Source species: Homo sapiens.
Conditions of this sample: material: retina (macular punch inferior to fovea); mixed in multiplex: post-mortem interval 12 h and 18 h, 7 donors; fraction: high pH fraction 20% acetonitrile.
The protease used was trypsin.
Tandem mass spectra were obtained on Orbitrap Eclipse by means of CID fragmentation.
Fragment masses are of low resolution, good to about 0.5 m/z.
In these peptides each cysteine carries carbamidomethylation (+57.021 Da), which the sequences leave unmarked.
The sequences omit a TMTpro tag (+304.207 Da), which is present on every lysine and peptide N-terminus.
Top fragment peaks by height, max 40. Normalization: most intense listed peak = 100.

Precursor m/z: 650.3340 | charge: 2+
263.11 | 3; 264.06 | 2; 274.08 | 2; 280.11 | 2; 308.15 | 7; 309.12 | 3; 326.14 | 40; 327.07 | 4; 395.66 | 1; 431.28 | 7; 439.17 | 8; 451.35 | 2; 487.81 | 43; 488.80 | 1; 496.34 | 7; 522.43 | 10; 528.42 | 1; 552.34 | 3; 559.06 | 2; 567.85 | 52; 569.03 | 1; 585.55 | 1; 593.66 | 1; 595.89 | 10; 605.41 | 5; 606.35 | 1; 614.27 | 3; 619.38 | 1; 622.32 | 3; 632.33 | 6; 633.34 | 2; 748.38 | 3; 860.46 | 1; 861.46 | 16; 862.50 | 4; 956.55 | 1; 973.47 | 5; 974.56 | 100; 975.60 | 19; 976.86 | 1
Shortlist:
1. ADQELICF	confident
Mods: only the fixed ones
Formula: C51[13C]7H91N11[15N]2O18S
Share of listed intensity explained: 53%
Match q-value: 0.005
Protein: Guanine nucleotide-binding protein G(I)/G(S)/G(T) subunit beta-3 (GNB3, P16520)
Position in protein: 257-264
Neutral mass: 1298.653 Da
Specificity: one end was not made by the enzyme
Order taken from the database: A1-Q3, C7-F8
Fragment annotation: y2 326.14, y3 439.17, y4 552.34, b3 619.38, b4 748.38, b5 861.46, b6 974.56, y2-H2O 308.15, b6-H2O 956.55, b5 isotope 862.50, b6 isotope 975.60